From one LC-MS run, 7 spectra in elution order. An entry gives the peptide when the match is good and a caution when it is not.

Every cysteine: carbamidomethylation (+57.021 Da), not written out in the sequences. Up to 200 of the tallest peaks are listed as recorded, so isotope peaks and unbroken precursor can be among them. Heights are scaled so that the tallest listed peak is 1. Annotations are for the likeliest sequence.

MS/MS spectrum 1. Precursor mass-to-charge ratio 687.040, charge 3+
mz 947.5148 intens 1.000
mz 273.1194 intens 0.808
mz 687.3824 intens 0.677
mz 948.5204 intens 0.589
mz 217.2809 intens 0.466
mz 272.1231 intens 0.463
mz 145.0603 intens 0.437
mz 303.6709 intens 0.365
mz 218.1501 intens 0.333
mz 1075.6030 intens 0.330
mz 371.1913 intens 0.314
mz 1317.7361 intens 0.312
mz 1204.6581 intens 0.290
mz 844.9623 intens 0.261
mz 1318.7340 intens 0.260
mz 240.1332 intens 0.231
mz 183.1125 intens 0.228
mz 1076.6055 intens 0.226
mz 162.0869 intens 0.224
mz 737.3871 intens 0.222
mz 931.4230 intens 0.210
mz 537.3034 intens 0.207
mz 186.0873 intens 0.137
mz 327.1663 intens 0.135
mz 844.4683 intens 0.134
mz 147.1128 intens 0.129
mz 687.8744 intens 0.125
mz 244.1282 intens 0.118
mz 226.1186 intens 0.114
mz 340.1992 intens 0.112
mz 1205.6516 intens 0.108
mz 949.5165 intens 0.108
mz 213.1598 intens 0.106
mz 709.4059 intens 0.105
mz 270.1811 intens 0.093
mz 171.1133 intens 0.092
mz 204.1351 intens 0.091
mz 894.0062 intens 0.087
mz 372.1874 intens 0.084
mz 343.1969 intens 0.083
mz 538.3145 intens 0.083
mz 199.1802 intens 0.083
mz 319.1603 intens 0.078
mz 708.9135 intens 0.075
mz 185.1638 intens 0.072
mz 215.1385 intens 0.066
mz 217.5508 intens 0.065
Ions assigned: no ion series assigned
Assignment: no peptide assigned

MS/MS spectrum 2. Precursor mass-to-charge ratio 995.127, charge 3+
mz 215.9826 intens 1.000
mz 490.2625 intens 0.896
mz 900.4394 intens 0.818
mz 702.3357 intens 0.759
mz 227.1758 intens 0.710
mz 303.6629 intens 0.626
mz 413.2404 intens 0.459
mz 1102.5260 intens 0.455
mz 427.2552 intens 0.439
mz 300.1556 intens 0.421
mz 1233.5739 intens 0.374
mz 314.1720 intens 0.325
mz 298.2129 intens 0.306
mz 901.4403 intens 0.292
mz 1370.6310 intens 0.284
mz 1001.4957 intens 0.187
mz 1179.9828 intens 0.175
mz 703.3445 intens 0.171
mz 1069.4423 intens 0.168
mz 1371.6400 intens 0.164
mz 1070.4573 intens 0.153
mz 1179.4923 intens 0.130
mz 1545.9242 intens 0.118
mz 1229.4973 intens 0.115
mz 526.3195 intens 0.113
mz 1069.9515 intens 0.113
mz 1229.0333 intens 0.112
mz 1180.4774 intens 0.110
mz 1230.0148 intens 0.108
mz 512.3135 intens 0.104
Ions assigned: no ion series assigned
Assignment: unknown

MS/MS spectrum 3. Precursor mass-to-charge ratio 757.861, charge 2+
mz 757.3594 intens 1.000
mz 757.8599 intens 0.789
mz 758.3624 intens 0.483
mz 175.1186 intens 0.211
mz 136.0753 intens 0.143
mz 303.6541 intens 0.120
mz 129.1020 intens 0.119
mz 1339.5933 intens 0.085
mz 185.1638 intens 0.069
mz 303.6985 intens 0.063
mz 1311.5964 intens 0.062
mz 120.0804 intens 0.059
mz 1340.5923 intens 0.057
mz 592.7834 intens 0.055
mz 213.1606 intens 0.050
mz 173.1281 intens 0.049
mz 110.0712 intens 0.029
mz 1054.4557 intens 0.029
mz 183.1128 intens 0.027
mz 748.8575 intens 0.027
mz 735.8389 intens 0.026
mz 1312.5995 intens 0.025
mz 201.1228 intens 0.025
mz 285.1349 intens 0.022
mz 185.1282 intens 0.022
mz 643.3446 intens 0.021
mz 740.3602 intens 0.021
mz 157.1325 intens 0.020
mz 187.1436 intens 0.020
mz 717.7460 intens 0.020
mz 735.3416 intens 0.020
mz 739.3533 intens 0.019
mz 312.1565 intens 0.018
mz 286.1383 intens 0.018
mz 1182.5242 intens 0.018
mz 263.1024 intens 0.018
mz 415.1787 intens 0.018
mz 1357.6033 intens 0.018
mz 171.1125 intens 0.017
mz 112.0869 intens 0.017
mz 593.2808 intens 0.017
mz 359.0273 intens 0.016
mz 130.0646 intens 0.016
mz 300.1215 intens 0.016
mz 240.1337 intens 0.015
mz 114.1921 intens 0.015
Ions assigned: no ion series assigned
Assignment: unidentified

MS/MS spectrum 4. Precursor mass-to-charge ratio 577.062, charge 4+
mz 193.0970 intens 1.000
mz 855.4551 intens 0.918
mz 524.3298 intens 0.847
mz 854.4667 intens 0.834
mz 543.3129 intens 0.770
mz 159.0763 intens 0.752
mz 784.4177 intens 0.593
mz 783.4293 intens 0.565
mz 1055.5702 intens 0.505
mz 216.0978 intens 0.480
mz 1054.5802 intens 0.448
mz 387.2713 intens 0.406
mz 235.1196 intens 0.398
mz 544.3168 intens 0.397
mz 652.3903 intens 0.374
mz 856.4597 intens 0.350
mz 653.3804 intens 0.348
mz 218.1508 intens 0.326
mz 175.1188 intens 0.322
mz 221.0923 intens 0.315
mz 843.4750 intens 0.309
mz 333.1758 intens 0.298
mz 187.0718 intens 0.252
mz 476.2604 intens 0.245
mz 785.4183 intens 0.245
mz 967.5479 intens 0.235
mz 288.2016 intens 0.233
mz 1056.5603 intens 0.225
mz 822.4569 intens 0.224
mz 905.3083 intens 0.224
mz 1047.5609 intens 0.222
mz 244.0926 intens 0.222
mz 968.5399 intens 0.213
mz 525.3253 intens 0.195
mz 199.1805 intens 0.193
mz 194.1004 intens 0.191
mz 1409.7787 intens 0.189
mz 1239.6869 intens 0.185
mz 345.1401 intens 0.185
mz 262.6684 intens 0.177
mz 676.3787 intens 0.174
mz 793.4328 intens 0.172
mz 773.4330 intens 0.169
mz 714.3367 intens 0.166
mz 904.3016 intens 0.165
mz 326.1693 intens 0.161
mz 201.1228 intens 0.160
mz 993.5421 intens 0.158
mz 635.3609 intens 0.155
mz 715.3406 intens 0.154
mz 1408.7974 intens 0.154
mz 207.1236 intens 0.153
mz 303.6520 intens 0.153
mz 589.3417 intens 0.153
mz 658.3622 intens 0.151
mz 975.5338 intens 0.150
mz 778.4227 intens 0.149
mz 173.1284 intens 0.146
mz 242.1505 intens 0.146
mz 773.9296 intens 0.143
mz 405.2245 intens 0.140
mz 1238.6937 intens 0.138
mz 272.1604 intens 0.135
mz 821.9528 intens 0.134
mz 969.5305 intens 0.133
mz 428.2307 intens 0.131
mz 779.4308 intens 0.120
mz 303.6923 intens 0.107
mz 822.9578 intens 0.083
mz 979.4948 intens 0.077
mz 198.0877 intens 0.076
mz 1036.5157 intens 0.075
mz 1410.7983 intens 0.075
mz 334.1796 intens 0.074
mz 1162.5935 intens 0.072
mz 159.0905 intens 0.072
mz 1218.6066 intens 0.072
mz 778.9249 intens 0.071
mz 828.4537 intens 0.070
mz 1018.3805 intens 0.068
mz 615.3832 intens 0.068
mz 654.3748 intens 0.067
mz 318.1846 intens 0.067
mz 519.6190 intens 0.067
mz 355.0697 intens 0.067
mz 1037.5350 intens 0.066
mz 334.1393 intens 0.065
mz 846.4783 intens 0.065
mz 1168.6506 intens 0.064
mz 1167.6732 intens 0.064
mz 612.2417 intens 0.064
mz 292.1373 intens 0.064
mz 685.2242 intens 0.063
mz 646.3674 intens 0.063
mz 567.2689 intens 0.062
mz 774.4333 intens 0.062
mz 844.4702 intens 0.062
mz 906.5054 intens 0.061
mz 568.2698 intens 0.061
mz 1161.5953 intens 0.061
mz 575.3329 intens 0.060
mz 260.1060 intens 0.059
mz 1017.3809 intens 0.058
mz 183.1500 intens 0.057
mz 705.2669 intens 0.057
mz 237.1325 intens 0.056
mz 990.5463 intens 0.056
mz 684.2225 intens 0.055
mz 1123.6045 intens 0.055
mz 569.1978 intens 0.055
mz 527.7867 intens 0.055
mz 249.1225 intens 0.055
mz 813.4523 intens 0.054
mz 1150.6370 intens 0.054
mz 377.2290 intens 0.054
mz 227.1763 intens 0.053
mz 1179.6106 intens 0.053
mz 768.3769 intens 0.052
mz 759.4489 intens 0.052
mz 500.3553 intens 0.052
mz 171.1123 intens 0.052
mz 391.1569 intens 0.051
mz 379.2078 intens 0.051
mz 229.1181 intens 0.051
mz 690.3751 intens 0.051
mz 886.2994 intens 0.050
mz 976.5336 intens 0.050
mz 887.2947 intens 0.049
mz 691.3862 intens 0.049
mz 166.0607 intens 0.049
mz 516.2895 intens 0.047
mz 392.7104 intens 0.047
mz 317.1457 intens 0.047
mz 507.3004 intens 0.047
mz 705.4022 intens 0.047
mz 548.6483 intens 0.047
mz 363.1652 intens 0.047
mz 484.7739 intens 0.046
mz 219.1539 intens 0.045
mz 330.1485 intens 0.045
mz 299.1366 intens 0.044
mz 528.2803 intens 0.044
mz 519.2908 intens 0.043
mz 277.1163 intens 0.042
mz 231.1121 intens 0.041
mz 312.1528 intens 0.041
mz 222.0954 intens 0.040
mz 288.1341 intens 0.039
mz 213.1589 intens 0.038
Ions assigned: no ion series assigned
Assignment: unassigned
Some peaks fit a peptide that may have been co-isolated: TGGEFGLPHGLAISIAMQHVIR (4+, m/z 576.81): 159.0763 [b2], 175.1188 [y1], 216.0978 [b3], 288.2016 [y2], 345.1401 [b4], 387.2713 [y3], 524.3298 [y4], 652.3903 [y5], 783.4293 [y6], 854.4667 [y7], 967.5479 [y8], 1054.5802 [y9], 1167.6732 [y10]

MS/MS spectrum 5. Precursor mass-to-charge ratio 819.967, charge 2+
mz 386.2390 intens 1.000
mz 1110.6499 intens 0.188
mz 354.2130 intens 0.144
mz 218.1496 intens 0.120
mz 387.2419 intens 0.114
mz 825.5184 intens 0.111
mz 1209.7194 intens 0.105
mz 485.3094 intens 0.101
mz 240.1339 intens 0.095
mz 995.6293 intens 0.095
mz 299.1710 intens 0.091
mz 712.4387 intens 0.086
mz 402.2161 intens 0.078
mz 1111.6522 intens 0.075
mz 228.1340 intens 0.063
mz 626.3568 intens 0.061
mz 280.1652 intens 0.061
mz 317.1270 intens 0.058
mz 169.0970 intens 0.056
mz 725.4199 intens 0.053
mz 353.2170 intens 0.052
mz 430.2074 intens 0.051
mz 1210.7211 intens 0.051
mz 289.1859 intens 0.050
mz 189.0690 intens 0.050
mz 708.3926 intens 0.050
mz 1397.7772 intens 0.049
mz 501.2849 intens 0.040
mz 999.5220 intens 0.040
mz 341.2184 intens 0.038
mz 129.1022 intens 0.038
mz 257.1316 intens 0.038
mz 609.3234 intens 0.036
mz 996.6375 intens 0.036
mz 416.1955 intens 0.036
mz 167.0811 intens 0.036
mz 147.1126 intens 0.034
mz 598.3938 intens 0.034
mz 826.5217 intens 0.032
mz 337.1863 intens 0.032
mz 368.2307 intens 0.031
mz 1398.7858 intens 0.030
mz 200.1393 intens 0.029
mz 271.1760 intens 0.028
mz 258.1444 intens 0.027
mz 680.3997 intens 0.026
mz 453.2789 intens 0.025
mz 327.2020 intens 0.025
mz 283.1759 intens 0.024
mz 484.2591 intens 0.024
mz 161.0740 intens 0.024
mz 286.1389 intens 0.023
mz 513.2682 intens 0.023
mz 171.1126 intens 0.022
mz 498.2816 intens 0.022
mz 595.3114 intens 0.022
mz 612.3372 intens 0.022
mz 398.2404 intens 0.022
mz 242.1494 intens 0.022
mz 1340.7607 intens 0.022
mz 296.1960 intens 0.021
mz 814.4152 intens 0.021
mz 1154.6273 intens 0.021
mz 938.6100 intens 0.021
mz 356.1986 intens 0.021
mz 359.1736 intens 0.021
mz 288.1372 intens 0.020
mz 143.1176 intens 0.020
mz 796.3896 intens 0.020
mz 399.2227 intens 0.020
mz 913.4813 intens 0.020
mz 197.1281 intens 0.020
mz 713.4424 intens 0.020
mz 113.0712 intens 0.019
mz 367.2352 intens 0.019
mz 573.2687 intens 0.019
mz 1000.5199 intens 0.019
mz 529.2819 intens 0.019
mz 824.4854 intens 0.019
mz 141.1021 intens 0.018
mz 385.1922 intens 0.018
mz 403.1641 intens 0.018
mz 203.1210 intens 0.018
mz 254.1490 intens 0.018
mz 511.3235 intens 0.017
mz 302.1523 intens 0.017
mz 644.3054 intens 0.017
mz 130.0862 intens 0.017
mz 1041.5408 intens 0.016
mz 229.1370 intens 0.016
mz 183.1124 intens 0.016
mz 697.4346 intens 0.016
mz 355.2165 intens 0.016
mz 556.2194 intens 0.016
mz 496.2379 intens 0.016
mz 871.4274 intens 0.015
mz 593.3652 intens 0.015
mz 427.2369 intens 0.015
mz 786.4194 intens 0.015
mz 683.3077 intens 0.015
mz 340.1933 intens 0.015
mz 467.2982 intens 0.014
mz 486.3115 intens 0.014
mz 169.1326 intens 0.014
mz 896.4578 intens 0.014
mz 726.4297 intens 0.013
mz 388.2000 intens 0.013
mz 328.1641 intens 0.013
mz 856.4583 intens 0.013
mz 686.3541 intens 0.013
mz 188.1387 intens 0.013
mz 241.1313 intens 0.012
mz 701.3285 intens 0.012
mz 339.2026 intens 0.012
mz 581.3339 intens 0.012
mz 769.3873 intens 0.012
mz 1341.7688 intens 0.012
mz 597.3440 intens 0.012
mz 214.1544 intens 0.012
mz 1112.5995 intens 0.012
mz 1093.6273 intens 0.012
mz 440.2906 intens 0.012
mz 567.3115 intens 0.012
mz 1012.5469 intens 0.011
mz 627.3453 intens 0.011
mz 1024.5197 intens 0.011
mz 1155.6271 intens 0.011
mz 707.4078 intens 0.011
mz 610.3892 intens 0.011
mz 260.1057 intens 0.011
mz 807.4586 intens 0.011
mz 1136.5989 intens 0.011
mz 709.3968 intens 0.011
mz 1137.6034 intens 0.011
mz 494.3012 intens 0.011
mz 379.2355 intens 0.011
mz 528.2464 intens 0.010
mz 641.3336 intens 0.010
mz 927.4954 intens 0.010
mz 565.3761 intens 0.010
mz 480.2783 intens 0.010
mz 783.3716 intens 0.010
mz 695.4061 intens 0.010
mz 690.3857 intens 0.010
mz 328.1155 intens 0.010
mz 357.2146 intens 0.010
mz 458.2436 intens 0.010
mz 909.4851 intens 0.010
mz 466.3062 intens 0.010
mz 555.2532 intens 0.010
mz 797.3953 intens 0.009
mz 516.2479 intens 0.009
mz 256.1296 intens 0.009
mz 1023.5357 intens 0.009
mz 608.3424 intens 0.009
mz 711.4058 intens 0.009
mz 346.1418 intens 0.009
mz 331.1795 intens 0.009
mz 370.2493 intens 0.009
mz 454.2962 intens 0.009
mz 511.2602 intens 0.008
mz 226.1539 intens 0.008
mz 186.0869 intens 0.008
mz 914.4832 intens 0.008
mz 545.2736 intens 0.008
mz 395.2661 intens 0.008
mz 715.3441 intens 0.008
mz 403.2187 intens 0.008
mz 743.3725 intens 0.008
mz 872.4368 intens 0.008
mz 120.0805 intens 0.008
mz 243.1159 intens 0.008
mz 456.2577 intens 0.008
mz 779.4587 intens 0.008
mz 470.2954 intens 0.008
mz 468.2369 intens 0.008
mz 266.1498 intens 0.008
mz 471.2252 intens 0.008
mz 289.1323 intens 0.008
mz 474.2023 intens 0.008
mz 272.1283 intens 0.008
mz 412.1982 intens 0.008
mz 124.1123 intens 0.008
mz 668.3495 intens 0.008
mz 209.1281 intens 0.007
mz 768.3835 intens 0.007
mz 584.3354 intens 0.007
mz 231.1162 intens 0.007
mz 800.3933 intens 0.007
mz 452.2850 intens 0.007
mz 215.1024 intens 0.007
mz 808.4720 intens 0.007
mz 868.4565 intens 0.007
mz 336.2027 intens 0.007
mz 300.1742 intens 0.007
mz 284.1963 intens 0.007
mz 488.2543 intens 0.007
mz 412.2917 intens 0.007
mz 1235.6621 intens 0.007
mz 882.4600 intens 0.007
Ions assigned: no ion series assigned
Assignment: unidentified

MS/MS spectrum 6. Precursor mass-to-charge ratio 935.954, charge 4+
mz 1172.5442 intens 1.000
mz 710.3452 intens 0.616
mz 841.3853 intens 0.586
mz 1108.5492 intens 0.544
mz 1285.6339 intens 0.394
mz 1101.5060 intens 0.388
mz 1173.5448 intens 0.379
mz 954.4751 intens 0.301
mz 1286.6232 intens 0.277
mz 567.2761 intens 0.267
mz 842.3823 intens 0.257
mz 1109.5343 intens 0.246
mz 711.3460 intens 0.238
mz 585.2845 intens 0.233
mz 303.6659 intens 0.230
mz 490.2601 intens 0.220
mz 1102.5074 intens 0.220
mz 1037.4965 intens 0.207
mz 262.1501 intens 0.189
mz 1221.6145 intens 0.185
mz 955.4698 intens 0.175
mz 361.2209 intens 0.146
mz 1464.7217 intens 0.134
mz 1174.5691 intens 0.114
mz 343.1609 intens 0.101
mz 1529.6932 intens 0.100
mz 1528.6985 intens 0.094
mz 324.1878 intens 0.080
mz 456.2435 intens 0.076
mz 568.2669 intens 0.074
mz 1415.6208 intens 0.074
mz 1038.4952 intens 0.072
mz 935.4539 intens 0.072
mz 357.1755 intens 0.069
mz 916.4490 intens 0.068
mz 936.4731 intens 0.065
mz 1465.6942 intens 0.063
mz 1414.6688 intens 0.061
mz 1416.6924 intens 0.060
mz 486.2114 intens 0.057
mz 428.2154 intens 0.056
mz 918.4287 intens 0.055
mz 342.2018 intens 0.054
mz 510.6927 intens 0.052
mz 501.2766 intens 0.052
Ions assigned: no ion series assigned
Assignment: unassigned
Some peaks fit a peptide that may have been co-isolated: ELVNEIAM(+15.99)LMGYEVSR (2+, m/z 935.46): 262.1501 [y2], 342.2018 [b3], 361.2209 [y3], 456.2435 [b4], 490.2601 [y4], 585.2845 [b5], 710.3452 [y6], 841.3853 [y7], 916.4490 [b8], 954.4751 [y8], 1101.5060 [y9], 1172.5442 [y10], 1285.6339 [y11], 1414.6688 [y12]

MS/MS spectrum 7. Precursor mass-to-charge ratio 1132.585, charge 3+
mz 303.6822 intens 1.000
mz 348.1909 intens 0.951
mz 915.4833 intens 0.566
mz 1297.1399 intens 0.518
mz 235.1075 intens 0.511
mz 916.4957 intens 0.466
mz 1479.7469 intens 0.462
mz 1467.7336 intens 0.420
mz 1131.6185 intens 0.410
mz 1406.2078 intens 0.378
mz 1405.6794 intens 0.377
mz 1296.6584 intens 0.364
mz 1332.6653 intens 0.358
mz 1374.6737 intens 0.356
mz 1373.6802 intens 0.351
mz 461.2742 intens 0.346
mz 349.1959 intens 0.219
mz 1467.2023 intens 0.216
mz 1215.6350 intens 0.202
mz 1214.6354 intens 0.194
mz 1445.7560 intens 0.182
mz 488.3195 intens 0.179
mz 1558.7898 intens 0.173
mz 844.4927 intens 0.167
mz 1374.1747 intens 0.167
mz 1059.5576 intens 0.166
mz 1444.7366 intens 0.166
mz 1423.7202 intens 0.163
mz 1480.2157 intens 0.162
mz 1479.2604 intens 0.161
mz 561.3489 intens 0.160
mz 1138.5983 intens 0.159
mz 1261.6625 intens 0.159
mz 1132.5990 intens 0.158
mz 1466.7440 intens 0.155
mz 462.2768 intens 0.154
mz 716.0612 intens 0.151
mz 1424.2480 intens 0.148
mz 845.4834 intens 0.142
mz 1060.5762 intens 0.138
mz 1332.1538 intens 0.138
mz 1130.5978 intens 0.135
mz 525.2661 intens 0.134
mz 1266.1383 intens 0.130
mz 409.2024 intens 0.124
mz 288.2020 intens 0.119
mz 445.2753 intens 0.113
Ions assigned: no ion series assigned
Assignment: unassigned

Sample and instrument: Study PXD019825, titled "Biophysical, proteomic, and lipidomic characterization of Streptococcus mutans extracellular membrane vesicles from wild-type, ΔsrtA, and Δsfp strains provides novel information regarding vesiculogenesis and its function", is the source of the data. Origin (species): Streptococcus mutans serotype C. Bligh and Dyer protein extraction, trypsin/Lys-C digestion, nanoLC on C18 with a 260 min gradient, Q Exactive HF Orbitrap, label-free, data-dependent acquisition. Conditions of this sample: material: cytoplasmic membrane; medium: Terleckyj defined medium; genotype: wild type. Cleaved with trypsin. Mass spectrometer used: Q Exactive HF.